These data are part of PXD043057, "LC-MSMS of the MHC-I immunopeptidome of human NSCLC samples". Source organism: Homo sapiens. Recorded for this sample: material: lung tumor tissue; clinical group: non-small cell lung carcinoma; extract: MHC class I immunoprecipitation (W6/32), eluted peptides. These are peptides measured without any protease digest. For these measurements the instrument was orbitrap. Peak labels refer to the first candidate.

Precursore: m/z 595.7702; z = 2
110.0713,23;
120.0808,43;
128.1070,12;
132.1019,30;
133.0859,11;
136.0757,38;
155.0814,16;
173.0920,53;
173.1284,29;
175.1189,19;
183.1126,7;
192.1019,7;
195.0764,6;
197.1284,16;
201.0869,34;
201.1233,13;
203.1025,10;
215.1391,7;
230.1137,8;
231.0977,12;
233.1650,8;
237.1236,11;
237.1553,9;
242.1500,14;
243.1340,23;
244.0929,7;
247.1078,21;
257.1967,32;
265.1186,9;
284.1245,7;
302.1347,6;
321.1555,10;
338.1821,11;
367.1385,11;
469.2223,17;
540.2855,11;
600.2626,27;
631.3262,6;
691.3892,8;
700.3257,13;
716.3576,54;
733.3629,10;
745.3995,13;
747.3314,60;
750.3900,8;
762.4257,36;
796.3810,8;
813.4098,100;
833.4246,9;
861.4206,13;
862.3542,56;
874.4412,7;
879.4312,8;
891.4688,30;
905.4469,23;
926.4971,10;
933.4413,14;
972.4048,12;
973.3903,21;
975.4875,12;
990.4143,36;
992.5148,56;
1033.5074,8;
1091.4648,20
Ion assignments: 175.1189: y1+ +R, 338.1821: y2+ +Y, 469.2223: y3+ +M, 600.2626: y4+ +M, 747.3314: y5+ +F, 862.3542: y6+ +D, 990.4143: y7+ +Q, 1091.4648: y8+ +T, 201.1233: b2+ +VT, 321.1555: y2-NH3+, 972.4048: y7-H2O+, 973.3903: y7-NH3+, 183.1126: b2-H2O+, 173.1284: a2+, 120.0808: imm(F), 136.0757: imm(Y)
Proposed sequence: VTQDFMMYR, secure
Modified residues: none; Mass error: -0.1 ppm; Source protein: Pro-cathepsin H (CTSH, P09668)